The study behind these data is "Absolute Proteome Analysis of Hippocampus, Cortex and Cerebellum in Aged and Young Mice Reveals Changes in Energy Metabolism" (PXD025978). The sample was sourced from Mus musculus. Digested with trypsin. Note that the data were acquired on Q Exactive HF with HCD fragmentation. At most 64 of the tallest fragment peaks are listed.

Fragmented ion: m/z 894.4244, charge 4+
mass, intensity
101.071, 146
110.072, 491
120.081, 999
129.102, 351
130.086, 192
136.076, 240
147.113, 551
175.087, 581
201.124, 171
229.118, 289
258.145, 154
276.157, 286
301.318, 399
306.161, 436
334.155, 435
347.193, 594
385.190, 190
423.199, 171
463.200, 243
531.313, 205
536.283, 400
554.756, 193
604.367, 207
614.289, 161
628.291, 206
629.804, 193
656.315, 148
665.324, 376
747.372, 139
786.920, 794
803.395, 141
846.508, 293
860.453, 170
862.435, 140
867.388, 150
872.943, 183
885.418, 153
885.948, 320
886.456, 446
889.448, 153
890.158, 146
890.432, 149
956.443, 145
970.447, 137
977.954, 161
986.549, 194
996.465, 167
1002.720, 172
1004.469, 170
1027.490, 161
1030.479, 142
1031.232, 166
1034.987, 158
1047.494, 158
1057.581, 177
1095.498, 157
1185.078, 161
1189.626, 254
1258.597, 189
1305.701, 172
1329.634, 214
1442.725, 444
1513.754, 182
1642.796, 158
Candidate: IDAFQHMQHFVQTMQQQAQHAIATEDQQHK - 60%
Observed mass: 3573.668 Da
Annotated peaks:
- imm. F, 120.081
- y(1), 147.113
- imm. H, 110.072
- y(1)-H2O, 129.102
- b(2), 229.118
- b(10)^2, 628.291
- b(9)^2, 554.756
- y(1)-NH3, 130.086
- a(2), 201.124
- y(17)^2, 996.465
- y(7), 885.418
- y(7)-H2O, 867.388
- prec-NH3^4, 890.158
- imm. Q, 101.071
- y(8), 956.443